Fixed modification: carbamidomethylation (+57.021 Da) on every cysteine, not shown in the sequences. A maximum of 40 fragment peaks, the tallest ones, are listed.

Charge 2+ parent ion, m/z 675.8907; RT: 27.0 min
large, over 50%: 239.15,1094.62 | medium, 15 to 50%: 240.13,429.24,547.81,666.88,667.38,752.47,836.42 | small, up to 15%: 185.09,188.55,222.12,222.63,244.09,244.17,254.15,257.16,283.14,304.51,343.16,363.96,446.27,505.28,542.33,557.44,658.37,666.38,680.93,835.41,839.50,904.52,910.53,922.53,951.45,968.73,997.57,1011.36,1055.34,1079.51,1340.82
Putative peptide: QKPSASPLLPGQK
Est. probability: 99%
Mods: none
Formula: C60H103N17O18
Error: +0.1 ppm
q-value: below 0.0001
Organism: Chaetomium thermophilum
Neutral mass: 1349.767 Da
Fragment annotation:
  429.24 y4
  542.33 y5
  752.47 y7
  839.50 y8
  910.53 y9
  997.57 y10
  1094.62 y11
  547.81 y11^2
  257.16 b2
  922.53 b9
  239.15 b2-H2O
  240.13 b2-NH3
  904.52 b9-H2O
  666.88 precursor-H2O^2
  667.38 precursor-NH3^2
  185.09 int. PS
  283.14 int. PGQ
  343.16 int. PSAS

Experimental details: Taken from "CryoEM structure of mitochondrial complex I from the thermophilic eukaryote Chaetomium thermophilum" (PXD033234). The material is from Thermochaetoides thermophila. Protein cleavage by trypsin. Run on Orbitrap Fusion Lumos, fragmented with HCD.